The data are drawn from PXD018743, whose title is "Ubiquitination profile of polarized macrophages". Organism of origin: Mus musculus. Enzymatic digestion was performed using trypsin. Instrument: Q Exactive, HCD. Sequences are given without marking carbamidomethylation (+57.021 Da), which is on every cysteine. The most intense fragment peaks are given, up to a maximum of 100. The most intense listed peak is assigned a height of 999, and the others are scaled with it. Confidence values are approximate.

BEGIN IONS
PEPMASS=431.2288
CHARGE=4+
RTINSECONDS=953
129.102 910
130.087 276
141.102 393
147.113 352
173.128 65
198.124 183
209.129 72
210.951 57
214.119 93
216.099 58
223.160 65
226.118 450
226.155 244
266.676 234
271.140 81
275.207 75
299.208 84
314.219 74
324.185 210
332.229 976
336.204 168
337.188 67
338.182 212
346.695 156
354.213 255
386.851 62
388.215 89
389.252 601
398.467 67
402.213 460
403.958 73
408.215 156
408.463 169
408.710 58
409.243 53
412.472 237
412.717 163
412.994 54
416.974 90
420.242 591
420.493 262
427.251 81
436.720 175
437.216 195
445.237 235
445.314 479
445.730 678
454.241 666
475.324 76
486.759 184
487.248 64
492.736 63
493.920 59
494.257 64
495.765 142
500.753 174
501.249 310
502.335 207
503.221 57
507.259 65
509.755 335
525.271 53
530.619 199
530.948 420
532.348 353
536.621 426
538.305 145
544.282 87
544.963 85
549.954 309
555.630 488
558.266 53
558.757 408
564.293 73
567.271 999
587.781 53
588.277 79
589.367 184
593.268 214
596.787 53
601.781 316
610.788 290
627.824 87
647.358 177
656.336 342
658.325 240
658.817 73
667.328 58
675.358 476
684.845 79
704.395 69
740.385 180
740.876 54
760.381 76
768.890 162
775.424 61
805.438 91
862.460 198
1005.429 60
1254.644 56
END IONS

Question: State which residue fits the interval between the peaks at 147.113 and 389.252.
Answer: Subtraction gives 242.139, which matches the residue mass of lysine (K) with a diglycine remnant of ubiquitin (242.138).

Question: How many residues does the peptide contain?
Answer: 14 residues.

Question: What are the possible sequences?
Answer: {"KPQPSHQSQDSLK[GG]K": "very strong"}

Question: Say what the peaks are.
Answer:
129.102 y(1)-H2O
130.087 y(1)-NH3
147.113 y(1)
209.129 b(2)-NH3
226.155 b(2)
336.204 b(3)-H2O
337.188 b(3)-NH3
338.182 b(6)^2
354.213 b(3)
389.252 y(2)
402.213 b(7)^2
408.215 y(6)-NH3^2
436.720 b(8)-H2O^2
437.216 b(8)-NH3^2
445.730 b(8)^2
500.753 b(9)-H2O^2
501.249 b(9)-NH3^2
502.335 y(3)
509.755 b(9)^2
538.305 b(5)
558.266 b(10)-H2O^2
558.757 b(10)-NH3^2
567.271 b(10)^2
589.367 y(4)
601.781 b(11)-H2O^2
610.788 b(11)^2
647.358 a(6)
658.325 b(6)-NH3
658.817 b(12)-NH3^2
667.328 b(12)^2
675.358 b(6)
684.845 y(11)^2
704.395 y(5)